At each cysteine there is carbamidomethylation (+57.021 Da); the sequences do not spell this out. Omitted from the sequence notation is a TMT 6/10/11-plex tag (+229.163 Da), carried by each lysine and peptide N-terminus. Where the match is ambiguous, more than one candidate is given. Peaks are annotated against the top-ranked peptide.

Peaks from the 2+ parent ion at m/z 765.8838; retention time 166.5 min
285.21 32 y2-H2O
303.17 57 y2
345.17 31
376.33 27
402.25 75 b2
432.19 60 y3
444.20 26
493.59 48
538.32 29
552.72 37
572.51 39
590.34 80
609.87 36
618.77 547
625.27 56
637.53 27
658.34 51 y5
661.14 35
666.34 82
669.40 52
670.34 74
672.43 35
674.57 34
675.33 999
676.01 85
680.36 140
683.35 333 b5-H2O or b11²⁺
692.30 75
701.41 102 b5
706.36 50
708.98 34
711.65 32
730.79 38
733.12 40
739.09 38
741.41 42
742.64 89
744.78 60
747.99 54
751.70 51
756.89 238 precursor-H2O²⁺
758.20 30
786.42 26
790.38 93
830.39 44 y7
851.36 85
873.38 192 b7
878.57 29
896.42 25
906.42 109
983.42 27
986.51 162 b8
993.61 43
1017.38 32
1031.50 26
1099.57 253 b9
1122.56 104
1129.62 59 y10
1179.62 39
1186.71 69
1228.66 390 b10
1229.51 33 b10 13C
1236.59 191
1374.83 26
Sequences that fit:
1. GDVAEGDLIEHF	99%
PTMs: only the fixed ones | Elemental formula: C65[13C]4H104N15[15N]O23 | Theoretical neutral mass: 1529.7565 Da | Backbone bonds with an ion: 6 of 11 | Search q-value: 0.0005 | Source protein: Heterogeneous nuclear ribonucleoprotein A0 (Hnrnpa0, A0ABK0LU98) | Species: Rattus norvegicus | Precursor neutral mass: 1529.753 Da | Residues the ladder does not order: G1-D2, V3-E5, G6-D7, H11-F12

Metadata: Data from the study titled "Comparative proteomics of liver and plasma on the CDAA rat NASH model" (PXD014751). Organism of origin: Rattus norvegicus. Sample conditions: strain: Han Wistar (RjHan:WI); time: 12 weeks on diet; diet: CDAA and CSAA animals mixed in one TMT plex. The digesting enzyme was trypsin. MS/MS on Orbitrap Fusion Lumos, fragmentation by CID. MS2 resolution: low (0.5 m/z tolerance).